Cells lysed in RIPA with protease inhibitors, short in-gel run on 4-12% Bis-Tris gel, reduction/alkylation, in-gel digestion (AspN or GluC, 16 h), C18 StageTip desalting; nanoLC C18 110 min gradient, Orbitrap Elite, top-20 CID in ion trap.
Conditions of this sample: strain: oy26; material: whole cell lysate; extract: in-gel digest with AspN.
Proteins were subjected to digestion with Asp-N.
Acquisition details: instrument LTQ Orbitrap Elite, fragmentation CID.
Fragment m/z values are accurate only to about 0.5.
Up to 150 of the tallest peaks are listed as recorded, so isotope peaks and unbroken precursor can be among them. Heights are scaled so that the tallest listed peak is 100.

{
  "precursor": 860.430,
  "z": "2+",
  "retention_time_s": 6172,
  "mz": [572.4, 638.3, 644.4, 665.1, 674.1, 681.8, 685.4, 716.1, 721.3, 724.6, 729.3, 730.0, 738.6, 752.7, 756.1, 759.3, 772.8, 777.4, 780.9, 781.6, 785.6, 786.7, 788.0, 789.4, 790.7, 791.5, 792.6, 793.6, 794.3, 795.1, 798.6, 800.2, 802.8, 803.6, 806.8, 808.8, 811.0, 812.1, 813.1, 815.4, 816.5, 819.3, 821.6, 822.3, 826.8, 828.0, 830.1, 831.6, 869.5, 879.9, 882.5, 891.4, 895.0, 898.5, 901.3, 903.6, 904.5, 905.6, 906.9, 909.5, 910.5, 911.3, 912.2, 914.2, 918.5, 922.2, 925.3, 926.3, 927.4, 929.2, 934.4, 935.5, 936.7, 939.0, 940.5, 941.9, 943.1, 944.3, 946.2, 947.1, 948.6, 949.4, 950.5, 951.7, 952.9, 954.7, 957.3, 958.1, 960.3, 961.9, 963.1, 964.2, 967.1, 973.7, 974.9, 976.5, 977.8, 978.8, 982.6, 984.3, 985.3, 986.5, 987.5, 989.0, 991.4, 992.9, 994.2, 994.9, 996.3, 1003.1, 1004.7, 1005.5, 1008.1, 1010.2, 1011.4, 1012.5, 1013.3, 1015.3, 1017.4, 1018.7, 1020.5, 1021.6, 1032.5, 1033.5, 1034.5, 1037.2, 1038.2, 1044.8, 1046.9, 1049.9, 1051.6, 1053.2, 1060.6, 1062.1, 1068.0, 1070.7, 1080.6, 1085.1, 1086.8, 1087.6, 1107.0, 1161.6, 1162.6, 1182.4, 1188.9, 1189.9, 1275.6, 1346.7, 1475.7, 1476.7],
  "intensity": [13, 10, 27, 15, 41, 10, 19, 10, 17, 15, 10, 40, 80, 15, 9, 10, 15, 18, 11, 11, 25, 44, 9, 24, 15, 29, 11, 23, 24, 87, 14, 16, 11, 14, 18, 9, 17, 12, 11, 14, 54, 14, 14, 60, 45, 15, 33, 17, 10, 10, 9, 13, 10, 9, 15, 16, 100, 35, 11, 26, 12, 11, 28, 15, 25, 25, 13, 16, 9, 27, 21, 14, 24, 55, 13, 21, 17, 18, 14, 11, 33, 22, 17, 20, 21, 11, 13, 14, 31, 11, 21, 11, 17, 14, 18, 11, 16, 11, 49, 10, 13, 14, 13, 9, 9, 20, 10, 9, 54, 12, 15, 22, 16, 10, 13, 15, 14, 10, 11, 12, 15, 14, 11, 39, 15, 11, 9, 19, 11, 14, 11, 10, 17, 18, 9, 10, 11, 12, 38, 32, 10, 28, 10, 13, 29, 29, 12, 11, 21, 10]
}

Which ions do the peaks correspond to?
y7	816.5
b6	644.4
b7 +F	791.5
b8 +I	904.5
b9 +E	1033.5
b10 +Q	1161.6
b11 +N	1275.6
b12 +A	1346.7
b12(2+)	674.1
b13 +E	1475.7
b13(2+)	738.6
b14(2+) +I	795.1
b7 iso1	792.6
b8 iso1	905.6
b9 iso1	1034.5
b10 iso1	1162.6
b13 iso1	1476.7

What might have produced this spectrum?
DSGRVEFIEQNAEIL
Match confidence: near certain, 99%
Runners-up: none close

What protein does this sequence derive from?
2-methoxy-6-polyprenyl-1,4-benzoquinol methylase, mitochondrial (coq5, P87230), residues 163 to 177.